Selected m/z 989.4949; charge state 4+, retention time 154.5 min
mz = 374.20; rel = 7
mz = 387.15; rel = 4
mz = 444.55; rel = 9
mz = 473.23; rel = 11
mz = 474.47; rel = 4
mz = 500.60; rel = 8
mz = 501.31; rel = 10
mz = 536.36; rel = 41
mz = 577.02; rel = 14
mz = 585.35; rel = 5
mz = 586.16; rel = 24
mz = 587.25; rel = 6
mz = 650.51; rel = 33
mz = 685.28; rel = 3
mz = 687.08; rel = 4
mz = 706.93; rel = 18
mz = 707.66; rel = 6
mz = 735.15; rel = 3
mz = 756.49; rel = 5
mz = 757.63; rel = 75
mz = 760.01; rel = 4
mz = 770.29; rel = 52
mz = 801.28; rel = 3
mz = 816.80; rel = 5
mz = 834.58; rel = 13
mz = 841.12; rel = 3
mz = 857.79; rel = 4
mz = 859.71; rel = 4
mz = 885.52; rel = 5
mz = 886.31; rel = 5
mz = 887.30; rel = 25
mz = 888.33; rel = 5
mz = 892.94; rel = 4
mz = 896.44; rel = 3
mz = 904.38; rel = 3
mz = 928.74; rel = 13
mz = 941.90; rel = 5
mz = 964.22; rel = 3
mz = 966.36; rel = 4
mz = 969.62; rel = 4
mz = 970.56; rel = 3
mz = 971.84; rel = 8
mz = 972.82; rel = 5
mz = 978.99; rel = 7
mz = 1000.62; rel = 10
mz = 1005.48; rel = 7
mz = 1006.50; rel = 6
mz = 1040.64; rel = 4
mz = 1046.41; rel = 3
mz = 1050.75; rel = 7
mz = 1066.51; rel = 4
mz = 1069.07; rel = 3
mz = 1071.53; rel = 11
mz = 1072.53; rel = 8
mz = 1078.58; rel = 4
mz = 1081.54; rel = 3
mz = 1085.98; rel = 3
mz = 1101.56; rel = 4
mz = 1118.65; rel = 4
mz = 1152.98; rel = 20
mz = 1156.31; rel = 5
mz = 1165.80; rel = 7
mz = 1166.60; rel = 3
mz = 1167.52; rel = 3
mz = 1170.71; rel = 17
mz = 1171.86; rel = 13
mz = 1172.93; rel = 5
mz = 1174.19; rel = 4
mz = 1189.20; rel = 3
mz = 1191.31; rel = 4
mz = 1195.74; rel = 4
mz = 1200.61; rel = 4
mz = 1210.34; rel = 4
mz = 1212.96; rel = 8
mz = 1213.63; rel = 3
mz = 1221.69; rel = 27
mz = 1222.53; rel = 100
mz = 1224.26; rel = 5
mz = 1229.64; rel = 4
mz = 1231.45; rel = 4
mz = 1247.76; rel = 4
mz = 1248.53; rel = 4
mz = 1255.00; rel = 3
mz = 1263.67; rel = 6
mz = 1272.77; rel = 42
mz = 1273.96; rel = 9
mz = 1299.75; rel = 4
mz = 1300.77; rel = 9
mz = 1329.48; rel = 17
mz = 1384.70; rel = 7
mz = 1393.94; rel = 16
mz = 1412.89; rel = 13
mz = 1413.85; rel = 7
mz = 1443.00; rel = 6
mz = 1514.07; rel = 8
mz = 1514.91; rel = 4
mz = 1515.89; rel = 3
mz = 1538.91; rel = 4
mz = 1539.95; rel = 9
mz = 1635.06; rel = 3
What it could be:
* [+229.1629]-AAAEDEALAVEITPEMQTSTEPC[+57.0215]EPGLEGLLVAQR	0.99
PTMs: a TMT 6/10/11-plex tag on the N-terminus and carbamidomethylation on C23
Theoretical neutral mass: 3953.9441 Da
Precursor mass error: +1.6 ppm
Matched intensity: 48%
Bond coverage: 17 of 34
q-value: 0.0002
Precursor neutral mass: 3953.950 Da
Peak identities: y3 +AQR 374.20 | y4 +V 473.23 | y7 +GLL 756.49 | y8 +E 885.52 | y11++ +PGL 577.02 | y14 +PC[+57.0215]E 1538.91 | y14++ 770.29 | y15++ +E 834.58 | y17++ +ST 928.74 | y18++ +T 978.99 | y22++ 1221.69 | y30++ 1635.06 | b7 887.30 | b7++ 444.55 | b8 +L 1000.62 | b9 +A 1071.53 | b9++ 536.36 | b10 +V 1170.71 | b11 +E 1299.75 | b11++ 650.51 | b12 +I 1412.89 | b12++ 706.93 | b13++ +T 757.63 | y5 or b10++ 586.16 | b7 isotope 888.33 | b9 isotope 1072.53 | b10 isotope 1171.86 | b12 isotope 1413.85

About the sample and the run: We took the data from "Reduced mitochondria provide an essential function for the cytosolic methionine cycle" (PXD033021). Sample species: Paratrimastix pyriformis. The enzyme used for digestion was trypsin. The instrument was Orbitrap Fusion, and the fragmentation method was CID. Fragment masses are of low resolution, good to about 0.5 m/z.